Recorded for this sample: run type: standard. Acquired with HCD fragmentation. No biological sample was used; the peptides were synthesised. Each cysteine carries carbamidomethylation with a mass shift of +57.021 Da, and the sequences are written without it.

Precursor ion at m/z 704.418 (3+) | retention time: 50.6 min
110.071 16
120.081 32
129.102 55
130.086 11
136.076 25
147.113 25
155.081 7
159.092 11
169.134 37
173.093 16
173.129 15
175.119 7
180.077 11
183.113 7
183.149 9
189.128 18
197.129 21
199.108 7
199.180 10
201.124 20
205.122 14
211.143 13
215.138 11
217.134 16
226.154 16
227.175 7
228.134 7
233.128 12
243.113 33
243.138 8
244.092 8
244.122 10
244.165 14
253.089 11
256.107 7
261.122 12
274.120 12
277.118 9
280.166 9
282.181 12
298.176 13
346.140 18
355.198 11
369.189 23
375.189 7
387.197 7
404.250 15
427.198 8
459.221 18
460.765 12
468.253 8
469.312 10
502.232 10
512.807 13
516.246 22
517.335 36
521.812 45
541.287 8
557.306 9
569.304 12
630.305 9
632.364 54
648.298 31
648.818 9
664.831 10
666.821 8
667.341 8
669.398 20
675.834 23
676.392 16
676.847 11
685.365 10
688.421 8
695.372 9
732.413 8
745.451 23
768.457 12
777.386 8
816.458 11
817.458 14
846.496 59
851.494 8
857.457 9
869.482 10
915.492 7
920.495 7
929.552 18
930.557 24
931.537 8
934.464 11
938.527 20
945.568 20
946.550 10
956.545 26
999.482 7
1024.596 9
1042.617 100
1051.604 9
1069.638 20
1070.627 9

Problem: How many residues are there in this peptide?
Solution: Peptide length = 20 residues.

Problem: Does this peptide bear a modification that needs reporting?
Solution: Nope.

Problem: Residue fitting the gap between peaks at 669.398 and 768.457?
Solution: Gap: 99.059 | Match: valine (V) | Residue mass: 99.068

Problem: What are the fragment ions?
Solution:
y1: 147.113
y4: 404.250
y5: 517.335
y6: 632.364
y7: 745.451
y8: 846.496
y9: 945.568
y10: 1042.617
y10^2: 521.812
b6: 669.398
b7: 768.457
b9: 956.545
b10: 1069.638
y1-H2O: 129.102
y1-NH3: 130.086
y10-H2O^2: 512.807
b2-NH3: 211.143
b8-H2O: 851.494
b9-H2O: 938.527
SLP-H2O internal: 280.166
SLP internal: 298.176

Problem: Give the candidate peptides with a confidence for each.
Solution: VKVNDLVTSLPVTLDLGTVK (confidence 99%)